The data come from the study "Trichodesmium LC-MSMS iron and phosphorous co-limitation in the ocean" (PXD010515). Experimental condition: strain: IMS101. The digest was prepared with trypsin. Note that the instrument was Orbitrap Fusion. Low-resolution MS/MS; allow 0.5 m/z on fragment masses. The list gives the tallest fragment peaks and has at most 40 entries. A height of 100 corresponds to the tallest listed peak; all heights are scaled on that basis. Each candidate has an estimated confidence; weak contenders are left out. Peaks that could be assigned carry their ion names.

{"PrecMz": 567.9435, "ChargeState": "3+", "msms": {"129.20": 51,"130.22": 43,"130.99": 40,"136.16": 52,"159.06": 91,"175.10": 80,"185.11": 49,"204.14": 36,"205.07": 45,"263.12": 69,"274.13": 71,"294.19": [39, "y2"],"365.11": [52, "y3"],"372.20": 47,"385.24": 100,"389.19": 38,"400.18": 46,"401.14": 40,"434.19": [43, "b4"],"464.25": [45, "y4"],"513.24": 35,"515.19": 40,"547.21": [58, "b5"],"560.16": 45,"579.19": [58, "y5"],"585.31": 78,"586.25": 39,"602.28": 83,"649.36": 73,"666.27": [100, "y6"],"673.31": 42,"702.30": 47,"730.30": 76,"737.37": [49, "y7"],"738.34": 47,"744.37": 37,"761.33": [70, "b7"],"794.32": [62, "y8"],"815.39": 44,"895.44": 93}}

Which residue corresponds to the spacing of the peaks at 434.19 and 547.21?
Subtraction gives 113.02, which matches the residue mass of leucine or isoleucine (L/I) (113.08).

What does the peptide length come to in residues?
It has 16 residues.

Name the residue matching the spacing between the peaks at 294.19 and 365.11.
The step is 70.92; alanine (A) has residue mass 71.04 and matches it.

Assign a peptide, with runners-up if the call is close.
FTQGLVDFGASDVAM(+15.99)K (confidence 0.99)

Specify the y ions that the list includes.
y2, y3, y4, y5, y6, y7 and y8.

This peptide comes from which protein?
Phosphate-binding protein (Tery_3534, Q10YQ2), residues 86 to 101.

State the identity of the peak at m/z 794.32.
Ion: y8. m/z: 794.32. Corresponds to the last 8 residues (GASDVAMK), charge 1+.

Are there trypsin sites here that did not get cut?
None.